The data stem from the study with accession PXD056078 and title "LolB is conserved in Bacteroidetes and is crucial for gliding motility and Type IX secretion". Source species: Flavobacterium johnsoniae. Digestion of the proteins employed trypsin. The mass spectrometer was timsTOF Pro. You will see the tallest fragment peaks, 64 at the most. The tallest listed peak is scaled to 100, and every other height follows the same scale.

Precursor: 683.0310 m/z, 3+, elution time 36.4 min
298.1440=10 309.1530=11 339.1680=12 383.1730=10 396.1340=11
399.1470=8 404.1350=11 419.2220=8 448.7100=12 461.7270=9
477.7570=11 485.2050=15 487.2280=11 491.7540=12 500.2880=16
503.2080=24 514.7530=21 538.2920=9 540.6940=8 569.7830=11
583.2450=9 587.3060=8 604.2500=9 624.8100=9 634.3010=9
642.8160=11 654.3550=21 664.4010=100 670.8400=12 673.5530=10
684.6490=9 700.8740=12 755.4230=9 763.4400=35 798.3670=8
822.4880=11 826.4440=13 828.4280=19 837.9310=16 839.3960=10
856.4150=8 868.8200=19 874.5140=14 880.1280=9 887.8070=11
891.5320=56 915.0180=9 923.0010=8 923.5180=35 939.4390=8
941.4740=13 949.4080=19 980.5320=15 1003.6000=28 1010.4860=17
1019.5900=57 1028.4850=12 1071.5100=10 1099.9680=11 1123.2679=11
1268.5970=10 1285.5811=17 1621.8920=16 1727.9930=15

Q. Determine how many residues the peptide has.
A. It has 19 residues.

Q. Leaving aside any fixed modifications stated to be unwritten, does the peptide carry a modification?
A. Modifications to report: none.

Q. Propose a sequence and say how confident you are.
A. SDSNVKPQTAQQVSLGLFK
Confidence in the match: near certain

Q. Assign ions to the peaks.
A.
664.4010  y6
891.5320  y8
1019.5900  y9
822.4880  y15^2
923.0010  y17^2
980.5320  y18^2
404.1350  b4
503.2080  b5
856.4150  b8
1028.4850  b10
514.7530  b10^2
642.8160  b12^2
874.5140  y8-NH3
485.2050  b5-H2O
839.3960  b8-NH3
939.4390  b9-H2O
1010.4860  b10-H2O
569.7830  b11-H2O^2
634.3010  b12-NH3^2